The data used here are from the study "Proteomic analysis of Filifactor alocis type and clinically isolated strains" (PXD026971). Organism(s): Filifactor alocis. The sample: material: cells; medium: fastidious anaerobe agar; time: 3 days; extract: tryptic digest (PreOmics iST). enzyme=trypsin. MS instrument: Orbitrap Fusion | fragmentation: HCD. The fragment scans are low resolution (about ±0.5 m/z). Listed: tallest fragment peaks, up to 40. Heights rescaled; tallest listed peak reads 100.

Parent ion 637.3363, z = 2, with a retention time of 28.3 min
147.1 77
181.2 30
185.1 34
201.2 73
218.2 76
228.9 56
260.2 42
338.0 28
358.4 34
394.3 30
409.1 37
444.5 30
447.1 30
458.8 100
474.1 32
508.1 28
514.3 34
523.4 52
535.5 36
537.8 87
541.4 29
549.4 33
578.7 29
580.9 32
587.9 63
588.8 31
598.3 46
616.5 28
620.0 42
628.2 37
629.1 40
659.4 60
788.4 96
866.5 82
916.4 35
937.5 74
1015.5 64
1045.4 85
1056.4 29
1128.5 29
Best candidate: VEEKEVLGGDAK
Estimated confidence: 99%
Matched intensity: 56% | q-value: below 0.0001 | Protein match: Copper amine oxidase domain protein (HMPREF0389_01225, D6GSY8) | Residues: 422-433 | Species: Filifactor alocis | Observed mass: 1272.658 Da | Stretches of unproven order: V6-L7, G8-D10
Labelled peaks:
458.8,y9 2+
788.4,y8
1045.4,y10
866.5,b8-H2O
147.1,y1
218.2,y2
201.2,a2
587.9,y11 2+
659.4,y7
228.9,b2
523.4,y10 2+
598.3,b5-NH3
629.1,p-NH3 2+
628.2,p-H2O 2+
916.4,y9
447.1,y5
1056.4,b10
578.7,y11-H2O 2+